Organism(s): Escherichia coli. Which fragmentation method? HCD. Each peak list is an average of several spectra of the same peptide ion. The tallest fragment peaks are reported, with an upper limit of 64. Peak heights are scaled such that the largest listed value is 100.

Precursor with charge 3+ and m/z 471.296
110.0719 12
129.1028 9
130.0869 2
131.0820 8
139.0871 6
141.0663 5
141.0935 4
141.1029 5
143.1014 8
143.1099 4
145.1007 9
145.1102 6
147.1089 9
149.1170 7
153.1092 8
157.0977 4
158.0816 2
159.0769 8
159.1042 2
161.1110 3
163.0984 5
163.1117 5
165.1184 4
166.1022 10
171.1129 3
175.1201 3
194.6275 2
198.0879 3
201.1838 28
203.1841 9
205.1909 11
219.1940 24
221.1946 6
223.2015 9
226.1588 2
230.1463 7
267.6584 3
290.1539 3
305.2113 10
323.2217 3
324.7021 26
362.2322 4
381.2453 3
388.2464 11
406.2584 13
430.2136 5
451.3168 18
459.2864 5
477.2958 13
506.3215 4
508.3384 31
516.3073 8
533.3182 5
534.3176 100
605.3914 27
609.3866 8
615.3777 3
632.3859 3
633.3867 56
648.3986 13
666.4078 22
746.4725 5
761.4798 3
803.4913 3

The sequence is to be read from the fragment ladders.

The neutral mass is 1410.866 Da for the 3+ precursor at m/z 471.296.

Starting from water plus a proton (19.018), the y series reads from the C-terminus:
y1 451.3168: +432.2990 = K(+304.21)
y2 508.3384: +57.0216 = G
y3 609.3866: +101.0482 = T
y4 666.4078: +57.0212 = G
From the final y ion to the whole peptide (MH+): 745.47 = an unassigned stretch

The b-ion series, read from the N-terminus, with a start of 1.007 (one proton):
b1 406.2584: +405.2511 = T with the terminal +304.21
b2 477.2958: +71.0374 = A
b3 534.3176: +57.0218 = G
b4 633.3867: +99.0691 = V
b5 746.4725: +113.0858 = L/I
b6 803.4913: +57.0188 = G
Last b -> MH+ - H2O (whole peptide): 590.37 = an unassigned stretch

[iTRAQ8plex]-TAGVIGTGK[iTRAQ8plex] is the matched peptide, and its calculated mass is 1410.866 Da. Note that the steps do not separate L from I.

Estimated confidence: 99%
Assigned peaks:
mz,ion
129.1028,internal-GV-CO
131.0820,internal-GT-CO
141.0663,internal-GT-H2O
157.0977,internal-GV
159.0769,internal-GT
171.1129,internal-IG
305.2113,whole tag
324.7021,y4-H2O(2+)
381.2453,y5-H2O(2+)
406.2584,b1
451.3168,y1
459.2864,b2-H2O
477.2958,b2
506.3215,a3
508.3384,y2
516.3073,b3-H2O
534.3176,b3
605.3914,a4
609.3866,y3
615.3777,b4-H2O
633.3867,b4
648.3986,y4-H2O
666.4078,y4
746.4725,b5
761.4798,y5-H2O
803.4913,b6